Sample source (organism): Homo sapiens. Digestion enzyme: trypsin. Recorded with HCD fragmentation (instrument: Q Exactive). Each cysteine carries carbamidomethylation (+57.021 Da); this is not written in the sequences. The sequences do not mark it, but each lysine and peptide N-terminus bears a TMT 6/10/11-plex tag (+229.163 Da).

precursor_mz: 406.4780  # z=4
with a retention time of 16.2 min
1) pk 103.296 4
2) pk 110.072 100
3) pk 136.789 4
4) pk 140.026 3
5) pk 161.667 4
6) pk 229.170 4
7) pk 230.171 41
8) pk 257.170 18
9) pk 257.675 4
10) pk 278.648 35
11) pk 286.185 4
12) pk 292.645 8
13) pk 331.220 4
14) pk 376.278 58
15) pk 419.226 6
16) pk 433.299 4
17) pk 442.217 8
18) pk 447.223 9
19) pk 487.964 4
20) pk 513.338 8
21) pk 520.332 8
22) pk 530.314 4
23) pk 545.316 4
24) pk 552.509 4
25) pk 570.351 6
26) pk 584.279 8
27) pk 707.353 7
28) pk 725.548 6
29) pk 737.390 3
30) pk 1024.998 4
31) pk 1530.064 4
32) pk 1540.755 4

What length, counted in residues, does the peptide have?
11 amino acid residues.

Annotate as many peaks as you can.
110.072 [imm H]; 230.171 [tag ion]; 257.170 [y2++]; 292.645 [b3++]; 376.278 [y1+]; 419.226 [a2+]; 442.217 [b6++]; 447.223 [b2+]; 513.338 [y2+]; 570.351 [y3+]; 584.279 [b3+]

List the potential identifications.
GCHLEGVAGHK
Probability correct: 0.99